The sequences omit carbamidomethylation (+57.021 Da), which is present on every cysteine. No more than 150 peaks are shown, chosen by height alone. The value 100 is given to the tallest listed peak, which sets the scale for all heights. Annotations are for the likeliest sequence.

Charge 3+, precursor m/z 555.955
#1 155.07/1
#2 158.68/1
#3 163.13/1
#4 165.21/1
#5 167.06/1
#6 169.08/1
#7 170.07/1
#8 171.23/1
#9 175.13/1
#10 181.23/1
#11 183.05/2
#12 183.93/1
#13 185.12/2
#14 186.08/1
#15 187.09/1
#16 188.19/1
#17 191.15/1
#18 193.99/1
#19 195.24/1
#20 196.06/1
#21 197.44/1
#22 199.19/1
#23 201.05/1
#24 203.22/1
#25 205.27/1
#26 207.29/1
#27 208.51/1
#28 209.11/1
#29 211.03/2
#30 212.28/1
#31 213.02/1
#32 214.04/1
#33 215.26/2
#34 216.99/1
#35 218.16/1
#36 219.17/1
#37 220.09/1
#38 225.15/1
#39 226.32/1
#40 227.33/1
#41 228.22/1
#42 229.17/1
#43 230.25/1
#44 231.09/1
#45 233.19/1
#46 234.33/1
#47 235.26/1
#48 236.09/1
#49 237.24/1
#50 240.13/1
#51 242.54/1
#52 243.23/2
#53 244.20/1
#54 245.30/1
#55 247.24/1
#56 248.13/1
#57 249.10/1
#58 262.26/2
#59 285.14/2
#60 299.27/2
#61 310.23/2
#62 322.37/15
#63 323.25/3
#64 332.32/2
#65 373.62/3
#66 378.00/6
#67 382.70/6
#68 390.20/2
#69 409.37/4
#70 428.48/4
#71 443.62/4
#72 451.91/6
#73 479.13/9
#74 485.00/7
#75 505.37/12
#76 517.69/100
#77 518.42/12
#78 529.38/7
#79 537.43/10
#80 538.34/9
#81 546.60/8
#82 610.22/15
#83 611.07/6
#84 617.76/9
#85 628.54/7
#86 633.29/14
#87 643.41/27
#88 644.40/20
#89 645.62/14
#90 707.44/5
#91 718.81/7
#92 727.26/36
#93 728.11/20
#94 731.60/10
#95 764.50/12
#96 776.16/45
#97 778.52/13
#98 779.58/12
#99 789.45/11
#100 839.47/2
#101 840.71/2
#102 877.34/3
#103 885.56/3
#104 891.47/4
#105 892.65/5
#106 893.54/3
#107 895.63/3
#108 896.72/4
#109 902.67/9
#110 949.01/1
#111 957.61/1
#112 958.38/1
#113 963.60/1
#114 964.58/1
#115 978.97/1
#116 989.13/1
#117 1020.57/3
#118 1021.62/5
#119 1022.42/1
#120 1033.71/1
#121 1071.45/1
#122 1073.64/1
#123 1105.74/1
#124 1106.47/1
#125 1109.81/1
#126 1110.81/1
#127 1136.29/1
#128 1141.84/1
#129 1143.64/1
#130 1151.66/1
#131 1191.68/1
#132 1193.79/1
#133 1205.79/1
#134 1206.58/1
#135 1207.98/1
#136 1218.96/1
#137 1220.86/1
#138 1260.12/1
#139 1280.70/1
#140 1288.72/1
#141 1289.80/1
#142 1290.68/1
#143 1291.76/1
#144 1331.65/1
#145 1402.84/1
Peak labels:
y5 505.37
y6 633.29
y7 764.50
y7^2+ 382.70
y8 877.34
b8 789.45
b9 902.67
b9^2+ 451.91
b10^2+ 517.69
b12^2+ 610.22
Assignment: LGGYAVDLLMQGETAK
Estimated confidence: unlikely, 20%
Lower-ranked matches: TTLETSVGLEK[+8.0142]DNDK[+8.0142] (unlikely, 10%); anything else (likely, 70%)
More than one peptide fits the precursor and some of the fragments.

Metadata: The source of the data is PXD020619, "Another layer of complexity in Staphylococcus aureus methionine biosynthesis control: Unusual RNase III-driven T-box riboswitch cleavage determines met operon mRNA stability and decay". Species sampled: Staphylococcus aureus subsp. aureus str. Newman. The sample: strain: Newman; material: cells; medium: chemically defined medium without methionine; treatment: methionine addition after methionine deprivation; dose: 10 mM methionine. Cleaved with trypsin. MS2 resolution: low (0.5 m/z tolerance).